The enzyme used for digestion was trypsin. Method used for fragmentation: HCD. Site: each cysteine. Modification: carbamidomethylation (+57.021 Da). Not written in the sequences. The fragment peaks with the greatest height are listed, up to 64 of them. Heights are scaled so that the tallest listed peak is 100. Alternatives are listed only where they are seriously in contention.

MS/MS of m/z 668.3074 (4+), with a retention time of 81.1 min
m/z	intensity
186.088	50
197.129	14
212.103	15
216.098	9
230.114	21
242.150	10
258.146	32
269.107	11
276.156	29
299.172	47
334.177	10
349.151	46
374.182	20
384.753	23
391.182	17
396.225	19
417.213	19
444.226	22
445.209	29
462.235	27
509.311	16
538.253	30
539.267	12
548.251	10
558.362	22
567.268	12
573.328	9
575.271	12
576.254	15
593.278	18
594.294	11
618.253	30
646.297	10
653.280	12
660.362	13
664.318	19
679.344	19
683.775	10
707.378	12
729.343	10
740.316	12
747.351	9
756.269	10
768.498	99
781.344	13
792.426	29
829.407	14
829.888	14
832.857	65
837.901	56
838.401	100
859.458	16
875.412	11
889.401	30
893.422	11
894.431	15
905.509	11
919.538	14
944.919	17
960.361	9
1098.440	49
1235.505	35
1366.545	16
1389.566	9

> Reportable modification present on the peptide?
No reportable modification.

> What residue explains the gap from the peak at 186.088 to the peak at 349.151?
The interval measures 163.063 and matches tyrosine (Y), residue mass 163.063.

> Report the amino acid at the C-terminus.
Lysine, written K.

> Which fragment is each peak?
- 276.16: y2 +EK
- 391.18: y3 +D
- 538.25: y4 +F
- 653.28: y5 +D
- 781.34: y6 +Q
- 1098.44: y9 +GME
- 1235.51: y10 +H
- 618.25: y10++
- 1366.55: y11 +M
- 683.78: y11++
- 740.32: y12++ +I
- 832.86: y14++ +GQ
- 889.40: y15++ +I
- 186.09: b2 +QG
- 349.15: b3 +Y
- 462.24: b4 +I
- 593.28: b5 +M
- 664.32: b6 +A
- 893.42: b8 +TQ
- 258.15: y2-H2O
- 944.92: y16-NH3++
- 444.23: b4-H2O
- 445.21: b4-NH3
- 575.27: b5-H2O
- 576.25: b5-NH3
- 646.30: b6-H2O
- 747.35: b7-H2O
- 875.41: b8-H2O
- 212.10: internal-TQ-H2O
- 230.11: internal-TQ
- 242.15: internal-QI
- 269.11: internal-MH
- 299.17: internal-QIG
- 334.18: internal-GYI

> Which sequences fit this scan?
  QGYIMATQIGQIMHGMEQDFDEK, 0.99

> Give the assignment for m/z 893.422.
At m/z 893.422: b8, corresponding to the first 8 residues (QGYIMATQ), charge 1+.

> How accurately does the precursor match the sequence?
Error +3.0 ppm vs. calculated m/z 668.3054.

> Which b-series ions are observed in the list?
b2, b3, b4, b5, b6 and b8.

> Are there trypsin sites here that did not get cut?
No site was missed.